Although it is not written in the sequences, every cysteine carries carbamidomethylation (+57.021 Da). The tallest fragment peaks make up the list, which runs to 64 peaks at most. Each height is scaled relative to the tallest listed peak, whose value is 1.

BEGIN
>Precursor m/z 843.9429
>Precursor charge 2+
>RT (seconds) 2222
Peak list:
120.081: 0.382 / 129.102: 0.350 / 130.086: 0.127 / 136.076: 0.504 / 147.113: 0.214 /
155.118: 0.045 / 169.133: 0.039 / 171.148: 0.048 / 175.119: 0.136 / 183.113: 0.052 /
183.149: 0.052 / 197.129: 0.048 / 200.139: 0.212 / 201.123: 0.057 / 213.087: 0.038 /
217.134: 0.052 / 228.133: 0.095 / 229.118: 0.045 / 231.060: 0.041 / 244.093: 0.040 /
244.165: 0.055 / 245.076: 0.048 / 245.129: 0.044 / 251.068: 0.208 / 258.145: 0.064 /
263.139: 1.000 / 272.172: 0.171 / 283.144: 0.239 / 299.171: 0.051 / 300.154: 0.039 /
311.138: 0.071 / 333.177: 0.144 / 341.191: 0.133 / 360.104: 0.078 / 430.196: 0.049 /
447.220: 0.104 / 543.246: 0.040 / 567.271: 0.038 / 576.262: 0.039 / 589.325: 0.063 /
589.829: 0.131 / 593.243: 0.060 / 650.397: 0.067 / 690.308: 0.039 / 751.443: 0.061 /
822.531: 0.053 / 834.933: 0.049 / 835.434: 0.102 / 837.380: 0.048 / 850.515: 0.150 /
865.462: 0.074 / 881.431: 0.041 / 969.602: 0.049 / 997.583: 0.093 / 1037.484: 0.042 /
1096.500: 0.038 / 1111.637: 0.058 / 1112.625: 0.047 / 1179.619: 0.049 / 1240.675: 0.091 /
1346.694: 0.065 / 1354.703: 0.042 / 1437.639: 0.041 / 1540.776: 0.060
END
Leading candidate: [Acetyl]-AARPVITVFNENGEK, confident, 99%
Mass error: -1.4 ppm | Matched intensity: 38% | Bond coverage: 9 of 14 | Residues the ladder does not order: A1-R3, P4-I6, G13-E14
Peak assignments: 120.08: F immonium | 129.10: y1-H2O | 130.09: y1-NH3 | 147.11: y1 | 258.15: y2-H2O | 333.18: y3 | 341.19: b3 | 430.20: y4-NH3 | 447.22: y4 | 567.27: y10-NH3^2 | 576.26: y5 | 650.40: b6 | 690.31: y6 | 751.44: b7 | 834.93: p-H2O^2 | 835.43: p-NH3^2 | 837.38: y7 | 850.52: b8 | 997.58: b9 | 1037.48: y9 | 1240.68: b11 | 1346.69: y12 | 1354.70: b12 | 1540.78: b14

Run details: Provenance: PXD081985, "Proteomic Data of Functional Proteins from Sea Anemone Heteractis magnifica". Sample conditions: organism: Heteractis magnifica; material: tentacle tissue. Protease for the digest: trypsin. Tandem mass spectra were obtained on Q Exactive by means of HCD fragmentation.